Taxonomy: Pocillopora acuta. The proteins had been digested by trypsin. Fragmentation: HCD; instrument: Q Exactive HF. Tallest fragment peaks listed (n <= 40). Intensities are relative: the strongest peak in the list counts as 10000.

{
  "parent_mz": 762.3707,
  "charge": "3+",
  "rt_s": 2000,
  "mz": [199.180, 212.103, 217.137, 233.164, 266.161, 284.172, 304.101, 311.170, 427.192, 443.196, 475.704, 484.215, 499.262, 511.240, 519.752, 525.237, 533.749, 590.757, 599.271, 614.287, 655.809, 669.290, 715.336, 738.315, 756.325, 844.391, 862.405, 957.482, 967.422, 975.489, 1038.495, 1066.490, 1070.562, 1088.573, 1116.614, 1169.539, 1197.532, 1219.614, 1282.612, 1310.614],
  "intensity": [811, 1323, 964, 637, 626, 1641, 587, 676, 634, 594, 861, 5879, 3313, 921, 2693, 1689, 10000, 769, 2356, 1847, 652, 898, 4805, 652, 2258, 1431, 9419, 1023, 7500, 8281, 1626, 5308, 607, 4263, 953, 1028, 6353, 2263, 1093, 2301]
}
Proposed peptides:
- NGDRPESPNVMIIFTDGGTHK: 99%
Chemical formula: C97H153N29O33S; Matched intensity: 93%; Backbone bonds with an ion: 13 of 20; Neutral mass: 2284.090 Da
Identified fragments: internal-PN at 212.103, y2-H2O at 266.161, y2 at 284.172, internal-PNV at 311.170, b8²⁺ at 427.192, b4 at 443.196, b9-NH3²⁺ at 475.704, b9²⁺ at 484.215, y5 at 499.262, b10-NH3²⁺ at 525.237, b10²⁺ at 533.749, b11-NH3²⁺ at 590.757, b11²⁺ at 599.271, y6 at 614.287, b12²⁺ at 655.809, b6 at 669.290, y7 at 715.336, b7-H2O at 738.315, b7 at 756.325, y8-H2O at 844.391, y8 at 862.405, y9-H2O at 957.482, b9 at 967.422, y9 at 975.489, a10 at 1038.495, b10 at 1066.490, y10-H2O at 1070.562, y10 at 1088.573, a11 at 1169.539, b11 at 1197.532, y11 at 1219.614, a12 at 1282.612, b12 at 1310.614